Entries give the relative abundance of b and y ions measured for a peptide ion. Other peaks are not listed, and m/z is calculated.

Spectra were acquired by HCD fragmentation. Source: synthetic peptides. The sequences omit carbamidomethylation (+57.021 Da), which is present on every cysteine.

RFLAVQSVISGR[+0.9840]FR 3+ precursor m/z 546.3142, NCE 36
175.119 32 y1
322.187 7 y2
417.261 6 b3
488.298 85 b4
536.294 30 y4
587.366 89 b5
623.326 100 y5
715.425 28 b6
736.410 95 y6
802.457 51 b7
835.478 7 y7
901.525 33 b8
922.510 21 y8

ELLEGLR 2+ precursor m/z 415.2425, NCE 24
175.119 12 y1
243.134 40 b2
288.203 5 y2
294.179 35 y5++
345.224 93 y3
350.721 2 y6++
356.218 2 b3
474.267 100 y4
587.351 85 y5
700.435 3 y6

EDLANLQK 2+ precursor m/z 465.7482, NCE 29
147.113 23 y1
245.077 24 b2
275.171 17 y2
343.713 8 y6++
358.161 4 b3
388.255 21 y3
502.298 58 y4
573.336 100 y5
686.420 36 y6
801.446 11 y7

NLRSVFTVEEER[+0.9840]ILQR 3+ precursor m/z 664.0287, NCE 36
175.119 59 y1
228.134 6 b2
303.178 60 y2
384.235 10 b3
409.730 11 b7++
416.262 88 y3
459.264 3 b8++
471.267 8 b4
523.785 3 b9++
529.346 92 y4
570.336 36 b5
686.431 22 y5
717.404 53 b6
815.473 22 y6
818.452 100 b7
917.520 55 b8
944.516 20 y7
1046.563 40 b9
1073.559 15 y8
1175.605 20 b10
1304.648 11 b11

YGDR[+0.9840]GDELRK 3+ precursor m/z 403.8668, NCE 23
147.113 4 y1
208.653 7 y3++
221.092 10 b2
273.174 13 y4++
303.214 4 y2
330.687 2 y5++
336.119 6 b3
359.198 26 y6++
416.298 9 y3
437.741 14 y7++
495.254 17 y8++
523.765 100 y9++
545.341 10 y4
660.367 5 y5
665.253 2 b6
717.389 31 y6

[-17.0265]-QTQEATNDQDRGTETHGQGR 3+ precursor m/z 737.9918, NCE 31
213.087 5 b2
232.140 3 y2
277.643 4 y5++
328.167 6 y6++
341.146 22 b3
417.220 11 y4
470.188 33 b4
541.225 7 b5
549.774 14 y10++
554.279 5 y5
607.287 5 y11++
642.273 3 b6
671.316 20 y12++
728.830 18 y13++
784.370 3 y7
785.851 51 y14++
836.375 100 y15++
871.894 82 y16++
936.415 42 y17++
942.439 2 y9
1000.444 2 y18++

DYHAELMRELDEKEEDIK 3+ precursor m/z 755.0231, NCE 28
147.113 17 y1
260.197 59 y2
375.224 4 y3
416.156 33 b3
487.194 9 b4
508.735 3 b8++
573.256 3 b9++
616.236 4 b5
629.798 4 b10++
687.311 12 b11++
751.833 9 b12++
767.875 9 y12++
815.880 11 b13++
824.417 13 y13++
880.401 11 b14++
888.938 34 y14++
890.447 9 y7
924.456 100 y15++
944.923 18 b15++
992.986 24 y16++
1002.436 99 b16++
1005.474 5 y8
1058.978 18 b17++
1502.658 3 b12

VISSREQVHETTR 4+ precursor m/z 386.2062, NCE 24
213.160 3 b2
322.162 5 y5++
377.214 3 y3
414.878 1 y10+++
443.888 100 y11+++
481.583 55 y12+++
506.257 7 y4
621.813 2 y10++
643.316 4 y5
665.329 7 y11++
800.426 1 b7

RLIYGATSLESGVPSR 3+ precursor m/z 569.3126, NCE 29
175.119 4 y1
180.106 5 y3++
262.151 2 y2
302.184 3 b5++
337.703 7 b6++
359.204 67 y3
383.277 7 b3
388.227 4 b7++
422.730 34 y8++
431.743 2 b8++
458.272 13 y4
488.285 2 b9++
515.294 58 y5
546.340 7 b4
552.806 6 b10++
596.322 2 b11++
602.326 100 y6
603.361 19 b5
674.398 28 b6
731.368 83 y7
775.446 22 b7
844.452 59 y8
862.478 58 b8
931.484 9 y9
975.562 28 b9
1032.532 1 y10
1104.605 9 b10
1248.658 11 b12
1347.727 2 b13

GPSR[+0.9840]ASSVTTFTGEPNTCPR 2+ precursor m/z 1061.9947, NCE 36
155.081 18 b2
175.119 3 y1
242.114 19 b3
272.172 13 y2
399.199 7 b4
432.202 10 y3
470.236 2 b5
533.250 12 y4
647.293 2 y5
744.346 100 y6
873.388 9 y7
930.410 33 y8
1031.458 44 y9
1178.526 38 y10
1279.574 31 y11
1380.621 70 y12
1479.690 21 y13
1566.722 20 y14
1653.754 23 y15
1724.791 11 y16

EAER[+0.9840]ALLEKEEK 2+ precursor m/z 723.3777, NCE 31
147.113 21 y1
201.087 24 b2
276.155 29 y2
330.130 18 b3
405.198 15 y3
444.755 3 y7++
480.274 8 y8++
487.215 4 b4
533.293 35 y4
558.252 5 b5
558.817 9 y9++
623.338 13 y10++
658.856 5 y11++
662.336 42 y5
671.336 3 b6
775.420 63 y6
784.420 1 b7
888.504 62 y7
913.463 1 b8
959.541 100 y8
1116.626 6 y9
1170.600 3 b10
1245.668 3 y10
1299.643 3 b11